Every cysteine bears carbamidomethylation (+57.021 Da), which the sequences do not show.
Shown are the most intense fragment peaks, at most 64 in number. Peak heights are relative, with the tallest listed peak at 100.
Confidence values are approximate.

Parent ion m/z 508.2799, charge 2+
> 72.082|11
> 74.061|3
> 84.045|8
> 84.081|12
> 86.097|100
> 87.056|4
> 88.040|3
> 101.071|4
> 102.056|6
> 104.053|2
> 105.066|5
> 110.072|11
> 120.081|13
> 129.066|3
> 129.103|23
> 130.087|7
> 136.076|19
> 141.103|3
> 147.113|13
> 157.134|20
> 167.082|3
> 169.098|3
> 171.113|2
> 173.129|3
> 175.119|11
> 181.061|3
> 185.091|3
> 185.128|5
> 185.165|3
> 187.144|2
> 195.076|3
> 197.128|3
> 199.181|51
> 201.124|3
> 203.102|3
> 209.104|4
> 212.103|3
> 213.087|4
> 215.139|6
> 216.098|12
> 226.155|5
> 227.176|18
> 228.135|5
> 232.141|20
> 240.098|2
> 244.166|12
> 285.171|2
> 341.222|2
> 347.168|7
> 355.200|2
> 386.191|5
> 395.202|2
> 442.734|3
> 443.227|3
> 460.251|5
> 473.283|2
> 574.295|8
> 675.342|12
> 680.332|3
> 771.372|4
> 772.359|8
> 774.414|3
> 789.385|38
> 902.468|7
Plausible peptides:
  ILNTNIDGR | confident, 99%
PTMs: none
Molecular formula: C42H74N14O15
Monoisotopic mass: 1014.5458 Da
Explained intensity: 57%
Backbone bonds with an ion: 8 of 8
From protein: 40S ribosomal protein S18 (Esi_0174_0006, D8LGL2)
Location: 55-63
Protein's organism: Ectocarpus siliculosus
Neutral mass: 1014.545 Da
Order taken from the database: none
Explained peaks: 74.061 [immonium T], 86.097 [immonium L/I], 87.056 [immonium N], 88.040 [immonium D], 175.119 [y1], 199.181 [a2], 216.098 [internal NT], 227.176 [b2], 228.135 [internal LN], 232.141 [y2], 341.222 [b3], 347.168 [y3], 386.191 [y7-H2O 2+], 442.734 [y8-H2O 2+], 443.227 [y4-NH3], 460.251 [y4], 574.295 [y5], 675.342 [y6], 771.372 [y7-H2O], 772.359 [y7-NH3], 789.385 [y7], 902.468 [y8]

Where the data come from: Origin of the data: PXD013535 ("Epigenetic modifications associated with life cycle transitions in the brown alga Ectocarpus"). Species of origin: Ectocarpus siliculosus. The sample: strain: Ec32; material: histones from isolated nuclei; extract: acid-extracted histones, SDS-PAGE gel band, protease digest. The protease here was trypsin. Instrument and fragmentation method: Q Exactive HF-X, HCD.